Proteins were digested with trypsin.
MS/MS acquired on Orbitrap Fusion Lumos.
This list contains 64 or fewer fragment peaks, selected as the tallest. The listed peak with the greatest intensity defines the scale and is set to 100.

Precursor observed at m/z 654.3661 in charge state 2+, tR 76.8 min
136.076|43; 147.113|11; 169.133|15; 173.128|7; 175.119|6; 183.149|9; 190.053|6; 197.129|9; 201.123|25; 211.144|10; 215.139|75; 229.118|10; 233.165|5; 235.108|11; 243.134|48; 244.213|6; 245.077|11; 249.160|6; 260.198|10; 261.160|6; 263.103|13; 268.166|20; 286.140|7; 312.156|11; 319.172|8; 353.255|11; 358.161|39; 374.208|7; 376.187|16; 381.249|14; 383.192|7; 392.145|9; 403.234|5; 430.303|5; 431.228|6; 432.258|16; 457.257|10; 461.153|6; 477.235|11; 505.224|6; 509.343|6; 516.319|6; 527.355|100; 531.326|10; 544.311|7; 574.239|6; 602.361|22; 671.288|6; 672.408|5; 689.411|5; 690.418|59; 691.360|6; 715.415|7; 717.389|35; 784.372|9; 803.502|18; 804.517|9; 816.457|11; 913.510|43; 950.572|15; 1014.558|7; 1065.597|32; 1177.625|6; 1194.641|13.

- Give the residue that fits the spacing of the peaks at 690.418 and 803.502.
  Difference 113.084, in line with leucine or isoleucine (L/I) (residue mass 113.084).

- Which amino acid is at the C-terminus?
  K (lysine).

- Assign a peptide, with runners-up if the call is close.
  1. IEDFIYPGLLK | confident

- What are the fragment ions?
  Y immonium = 136.076 | y1 = 147.113 | a2 = 215.139 | FI-CO internal = 233.165 | DF-CO internal = 235.108 | b2 = 243.134 | ED internal = 245.077 | y2 = 260.198 | FI internal = 261.160 | DF internal = 263.103 | PGL internal = 268.166 | b3 = 358.161 | IYP internal = 374.208 | DFI internal = 376.187 | PGLL internal = 381.249 | EDF internal = 392.145 | y4 = 430.303 | IYPG internal = 431.228 | y5 = 527.355 | y6 = 690.418 | y7 = 803.502 | y8 = 950.572 | y9 = 1065.597 | y10-NH3 = 1177.625 | y10 = 1194.641
Probable co-eluting peptide: ISDEEPLYTPVDAVLSGR (3+, m/z 654.34): y1 = 175.119 | b2 = 201.123 | y3 = 319.172 | y4 = 432.258 | y5 = 531.326 | b5 = 574.239 | y6 = 602.361 | b6 = 671.288 | y7 = 717.389 | b7 = 784.372 | y8 = 816.457 | y9 = 913.510 | y10 = 1014.558